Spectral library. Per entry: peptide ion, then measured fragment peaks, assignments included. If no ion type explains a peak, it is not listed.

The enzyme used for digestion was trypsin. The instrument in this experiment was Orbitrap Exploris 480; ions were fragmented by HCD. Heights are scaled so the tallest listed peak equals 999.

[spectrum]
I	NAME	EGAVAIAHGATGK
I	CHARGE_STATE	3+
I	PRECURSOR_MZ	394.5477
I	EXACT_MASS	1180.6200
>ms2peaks
[110.071, 431] imm H; [129.102, 385] y1-18; [130.086, 176] y1-17; [143.118, 564] internal-AV-28; [147.113, 174] y1
[157.133, 845] internal-AI-28; [159.077, 64] a2; [169.061, 264] b2-18; [171.113, 242] internal-AV; [181.109, 53] internal-AH-28
[185.128, 402] internal-AI; [186.124, 64] y2-18; [187.071, 111] b2; [195.088, 49] internal-HG; [204.135, 154] y2
[209.103, 159] internal-AH; [228.135, 94] internal-GAV; [240.098, 62] b3-18; [242.151, 56] internal-AVA; [266.125, 94] internal-AHG
[284.198, 52] internal-VAI; [285.654, 701] y6(2+); [305.182, 137] y3; [321.172, 736] y7(2+); [322.187, 52] internal-IAH
[337.162, 93] internal-AHGA; [339.166, 176] b4-18; [376.219, 64] y4; [377.714, 355] y8(2+); [404.228, 47] y9-18(2+)
[413.232, 834] y9(2+); [433.241, 671] y5; [462.767, 171] y10(2+); [489.278, 78] y11-18(2+); [552.287, 73] y6-18
[570.299, 616] y6; [623.327, 96] y7-18; [641.336, 999] y7; [754.420, 181] y8; [825.457, 203] y9
Match confidence: very high, 99%

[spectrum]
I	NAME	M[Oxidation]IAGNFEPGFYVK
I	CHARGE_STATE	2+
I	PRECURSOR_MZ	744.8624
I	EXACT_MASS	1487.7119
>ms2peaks
[120.081, 154] imm F; [129.102, 177] y1-18; [130.086, 70] y1-17; [136.076, 143] imm Y; [147.113, 145] y1
[155.081, 29] internal-PG; [197.129, 79] b2-64; [233.132, 999] a2; [243.109, 31] internal-AGN; [246.182, 66] y2
[261.127, 322] b2; [268.166, 97] b3-64; [277.119, 54] internal-FE; [302.151, 88] internal-PGF; [332.164, 266] b3
[409.245, 110] y3; [465.213, 162] internal-PGFY; [556.314, 44] y4; [564.282, 132] internal-PGFYV; [613.336, 32] y5
[710.387, 872] y6; [821.423, 72] y7-18; [839.431, 88] y7; [986.497, 105] y8; [1083.510, 21] y9-17
[1100.541, 50] y9; [1140.543, 22] y10-17; [1157.563, 225] y10; [1211.580, 31] y11-17; [1228.600, 303] y11
Match confidence: very high, 99%